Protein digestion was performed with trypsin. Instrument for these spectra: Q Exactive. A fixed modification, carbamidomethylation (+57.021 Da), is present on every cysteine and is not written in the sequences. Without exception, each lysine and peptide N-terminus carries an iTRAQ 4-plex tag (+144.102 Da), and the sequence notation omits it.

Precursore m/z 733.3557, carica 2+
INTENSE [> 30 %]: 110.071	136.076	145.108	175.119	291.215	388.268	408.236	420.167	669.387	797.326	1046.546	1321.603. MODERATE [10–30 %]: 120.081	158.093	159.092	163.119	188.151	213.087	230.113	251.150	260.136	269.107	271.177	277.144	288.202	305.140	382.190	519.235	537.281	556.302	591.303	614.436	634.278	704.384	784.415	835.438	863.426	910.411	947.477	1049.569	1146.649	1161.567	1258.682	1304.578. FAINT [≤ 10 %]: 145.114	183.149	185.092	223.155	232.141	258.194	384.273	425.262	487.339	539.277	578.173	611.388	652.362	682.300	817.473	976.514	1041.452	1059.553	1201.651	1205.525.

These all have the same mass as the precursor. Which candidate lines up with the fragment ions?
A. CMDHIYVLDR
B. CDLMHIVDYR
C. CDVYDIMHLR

C. Matched b and y ions by option: 3 for A, 5 for B and 16 for C.

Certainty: 99%
Explained peaks:
- 110.071: H immonium
- 136.076: Y immonium
- 145.108: tag ion
- 158.093: y1-NH3
- 175.119: y1
- 223.155: internal-HL-CO
- 251.150: internal-HL
- 269.107: internal-MH
- 271.177: y2-NH3
- 277.144: a1
- 288.202: y2
- 305.140: b1
- 382.190: internal-IMH
- 408.236: y3-NH3
- 420.167: b2
- 425.262: y3
- 519.235: b3
- 539.277: y4-NH3
- 556.302: y4
- 652.362: y5-NH3
- 669.387: y5
- 682.300: b4
- 784.415: y6
- 797.326: b5
- 910.411: b6
- 947.477: y7
- 1041.452: b7
- 1046.546: y8
- 1161.567: y9